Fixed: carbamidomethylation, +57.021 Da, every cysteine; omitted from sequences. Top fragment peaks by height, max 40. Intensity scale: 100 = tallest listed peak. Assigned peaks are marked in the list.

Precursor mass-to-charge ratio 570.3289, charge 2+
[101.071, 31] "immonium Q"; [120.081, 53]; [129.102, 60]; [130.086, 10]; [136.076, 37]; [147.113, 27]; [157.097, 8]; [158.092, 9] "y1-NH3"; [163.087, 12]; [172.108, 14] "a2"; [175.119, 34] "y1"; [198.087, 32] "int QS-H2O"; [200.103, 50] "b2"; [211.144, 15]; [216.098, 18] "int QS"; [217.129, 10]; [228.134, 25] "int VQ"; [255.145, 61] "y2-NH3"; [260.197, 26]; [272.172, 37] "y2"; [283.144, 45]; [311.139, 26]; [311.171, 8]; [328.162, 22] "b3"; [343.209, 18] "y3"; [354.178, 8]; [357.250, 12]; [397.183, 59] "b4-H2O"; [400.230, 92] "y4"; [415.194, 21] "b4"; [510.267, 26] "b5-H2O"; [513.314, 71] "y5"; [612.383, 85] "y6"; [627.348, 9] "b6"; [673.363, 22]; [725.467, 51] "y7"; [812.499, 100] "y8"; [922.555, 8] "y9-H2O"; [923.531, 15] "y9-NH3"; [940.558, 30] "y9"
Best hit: (+43.01)-GVQSLVLGAPR
Reliability: very strong, 99%
Molecular formula: C49H86N16O15
Organism: Homo sapiens
Observed mass: 1138.643 Da

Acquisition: The sample originates from Homo sapiens. The sample: clinical group: histologically normal; time: adult; material: monocytes; extract: basic reversed-phase peptide fractionation; method: basic reversed-phase fractionation, LTQ Orbitrap Velos; fraction: 19. Digestion was done with trypsin. Fragmentation mode: HCD.